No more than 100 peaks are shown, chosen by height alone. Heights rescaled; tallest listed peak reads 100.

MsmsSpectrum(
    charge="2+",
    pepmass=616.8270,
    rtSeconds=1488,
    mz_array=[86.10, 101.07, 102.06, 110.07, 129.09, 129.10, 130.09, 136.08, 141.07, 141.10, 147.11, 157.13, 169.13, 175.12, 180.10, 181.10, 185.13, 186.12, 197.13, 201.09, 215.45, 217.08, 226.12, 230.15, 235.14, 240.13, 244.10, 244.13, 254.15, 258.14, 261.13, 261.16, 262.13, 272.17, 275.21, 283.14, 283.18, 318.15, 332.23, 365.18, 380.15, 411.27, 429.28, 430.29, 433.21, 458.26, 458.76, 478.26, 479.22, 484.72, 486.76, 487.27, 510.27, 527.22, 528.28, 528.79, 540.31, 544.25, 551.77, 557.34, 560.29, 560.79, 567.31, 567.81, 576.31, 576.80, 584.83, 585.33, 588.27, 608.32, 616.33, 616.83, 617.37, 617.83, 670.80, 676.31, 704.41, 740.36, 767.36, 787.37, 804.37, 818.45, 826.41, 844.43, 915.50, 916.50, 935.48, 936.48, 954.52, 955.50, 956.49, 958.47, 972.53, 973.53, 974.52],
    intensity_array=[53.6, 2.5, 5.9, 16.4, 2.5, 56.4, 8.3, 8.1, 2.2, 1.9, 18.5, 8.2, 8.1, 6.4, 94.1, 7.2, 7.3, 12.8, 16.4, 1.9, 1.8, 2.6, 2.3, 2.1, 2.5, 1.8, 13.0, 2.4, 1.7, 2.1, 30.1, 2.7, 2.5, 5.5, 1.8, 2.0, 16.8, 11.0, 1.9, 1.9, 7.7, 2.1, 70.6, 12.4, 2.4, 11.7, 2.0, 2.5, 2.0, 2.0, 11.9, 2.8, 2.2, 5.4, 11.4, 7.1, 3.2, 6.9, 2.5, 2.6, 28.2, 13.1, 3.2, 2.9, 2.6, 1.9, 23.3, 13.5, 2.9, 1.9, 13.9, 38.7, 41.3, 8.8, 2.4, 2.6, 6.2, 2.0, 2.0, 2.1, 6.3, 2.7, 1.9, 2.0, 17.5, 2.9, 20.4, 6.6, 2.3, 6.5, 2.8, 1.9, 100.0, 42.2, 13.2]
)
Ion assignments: 147.11 = y1; 275.21 = y2; 332.23 = y3; 429.28 = y4; 557.34 = y5; 704.41 = y6; 818.45 = y7; 915.50 = y8; 458.26 = y8^2+; 972.53 = y9; 486.76 = y9^2+; 560.29 = y10^2+; 261.13 = b2; 318.15 = b3; 676.31 = b6; 804.37 = b7; 129.10 = y1-18; 130.09 = y1-17; 411.27 = y4-18; 540.31 = y5-17; 955.50 = y9-17; 478.26 = y9-17^2+; 528.28 = y10-64^2+; 551.77 = y10-17^2+; 197.13 = b2-64; 254.15 = b3-64; 584.83 = precursor-64^2+; 608.32 = precursor-17^2+; 616.83 = precursor^2+; 186.12 = int GK; 226.12 = int QP; 283.14 = int QPG; 283.18 = int PGK; 86.10 = imm L/I; 101.07 = imm Q; 262.13 = b2 isotope; 430.29 = y4 isotope; 458.76 = y8^2+ isotope; 487.27 = y9^2+ isotope; 528.79 = y10-64^2+ isotope; 560.79 = y10^2+ isotope; 585.33 = precursor-64^2+ isotope; 916.50 = y8 isotope; 973.53 = y9 isotope
Possible sequences:
1) IM(+15.99)GPNFQPGKK | 99%
PTMs: oxidation on M2
Theoretical neutral mass: 1231.6383 Da
Explained intensity: 65%
Bonds covered: 10 of 10
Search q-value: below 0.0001
Protein: Tr-type G domain-containing protein (A0A7M7G7I0)
Residues: 415-425
Neutral mass: 1231.639 Da
Order not fixed by the main ion series: none

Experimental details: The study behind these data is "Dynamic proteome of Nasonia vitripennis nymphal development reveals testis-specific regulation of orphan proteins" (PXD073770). The biological source of the sample is Nasonia vitripennis. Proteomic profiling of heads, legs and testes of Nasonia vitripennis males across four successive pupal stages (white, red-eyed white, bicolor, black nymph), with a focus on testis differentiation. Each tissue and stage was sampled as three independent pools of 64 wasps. Digested with trypsin. Acquisition instrument: Q Exactive HF.